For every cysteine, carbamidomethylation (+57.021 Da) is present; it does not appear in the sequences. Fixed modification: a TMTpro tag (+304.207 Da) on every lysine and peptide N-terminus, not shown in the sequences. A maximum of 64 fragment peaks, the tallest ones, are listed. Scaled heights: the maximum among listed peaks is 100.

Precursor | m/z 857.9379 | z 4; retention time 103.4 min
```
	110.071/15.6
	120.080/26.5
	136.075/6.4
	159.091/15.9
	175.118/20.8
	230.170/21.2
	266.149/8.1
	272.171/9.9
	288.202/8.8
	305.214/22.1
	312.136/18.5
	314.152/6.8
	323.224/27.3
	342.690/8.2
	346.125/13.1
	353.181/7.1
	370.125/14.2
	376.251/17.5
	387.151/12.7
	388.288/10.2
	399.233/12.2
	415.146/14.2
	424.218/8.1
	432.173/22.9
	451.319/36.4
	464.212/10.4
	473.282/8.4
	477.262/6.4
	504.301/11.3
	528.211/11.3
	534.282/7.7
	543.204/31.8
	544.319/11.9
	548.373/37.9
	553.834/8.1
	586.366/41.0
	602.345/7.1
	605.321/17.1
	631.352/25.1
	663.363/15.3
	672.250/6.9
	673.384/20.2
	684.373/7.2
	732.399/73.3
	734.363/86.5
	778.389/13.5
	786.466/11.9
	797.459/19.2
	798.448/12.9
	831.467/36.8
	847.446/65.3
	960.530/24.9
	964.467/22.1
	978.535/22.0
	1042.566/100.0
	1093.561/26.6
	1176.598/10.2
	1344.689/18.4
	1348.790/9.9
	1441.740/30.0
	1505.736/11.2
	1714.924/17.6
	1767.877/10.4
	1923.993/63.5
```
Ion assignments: 175.118 [y1 +R]; 288.202 [y2 +L]; 473.282 [y4 +AN]; 544.319 [y5 +A]; 631.352 [y6 +S]; 732.399 [y7 +T]; 831.467 [y8 +V]; 978.535 [y9 +F]; 1093.561 [y10 +D]; 1505.736 [y14]; 477.262 [b2 +GD]; 534.282 [b3 +G]; 605.321 [b4 +A]; 734.363 [b5 +E]; 847.446 [b6 +L]; 960.530 [b7 +I]; 1923.993 [b12]; 1176.598 [y11-64]; 1344.689 [y13-64]; 1441.740 [y14-64]; 266.149 [internal PPA]; 528.211 [internal PPAM(ox)D]; 663.363 [internal DKD]; 778.389 [internal DKDD]; 120.080 [imm. F]; 159.091 [imm. W]; 305.214 [tag ion]
Proposed sequence: GDGAELIWDKDDPPAM(ox)DFVTSAANLR (prob. 99%)
Modifications: oxidation on M16; Precursor mass error: +0.3 ppm; Backbone bonds with an ion: 16 of 25; Protein: SUMO-activating enzyme subunit 2 (Uba2, Q9Z1F9); Location: 335-360; Neutral mass: 3427.722 Da

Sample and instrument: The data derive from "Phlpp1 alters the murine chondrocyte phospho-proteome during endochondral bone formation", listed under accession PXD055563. The sample under study is from Mus musculus. Recorded for this sample: material: chondrocytes; extract: total protein (unenriched); fraction: 09. Enzymatic digestion was performed using trypsin. Data acquired on Orbitrap Fusion Lumos.